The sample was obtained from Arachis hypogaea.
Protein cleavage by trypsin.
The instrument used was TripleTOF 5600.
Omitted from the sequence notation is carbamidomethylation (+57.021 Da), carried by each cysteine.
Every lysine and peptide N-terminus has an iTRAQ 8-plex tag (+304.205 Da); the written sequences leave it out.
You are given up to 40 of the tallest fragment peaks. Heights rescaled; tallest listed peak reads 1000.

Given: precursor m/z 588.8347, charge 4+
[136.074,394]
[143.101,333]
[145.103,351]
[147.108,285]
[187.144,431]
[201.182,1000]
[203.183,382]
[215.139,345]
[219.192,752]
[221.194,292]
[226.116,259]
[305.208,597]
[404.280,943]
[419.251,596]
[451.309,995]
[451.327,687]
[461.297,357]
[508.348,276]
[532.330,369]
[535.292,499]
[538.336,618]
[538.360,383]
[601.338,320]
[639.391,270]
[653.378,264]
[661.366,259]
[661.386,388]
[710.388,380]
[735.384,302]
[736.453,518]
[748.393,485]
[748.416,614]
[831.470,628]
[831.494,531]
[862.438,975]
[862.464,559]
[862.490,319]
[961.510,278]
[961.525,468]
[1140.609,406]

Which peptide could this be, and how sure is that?
- VGETGNVVLTIDNPTSK 0.99

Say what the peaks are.
b1: 404.280
y13 2+: 831.470
b5: 748.416
b6: 862.464
y4: 736.453
b7: 961.525
y2: 538.360
b2: 461.297
y3: 639.391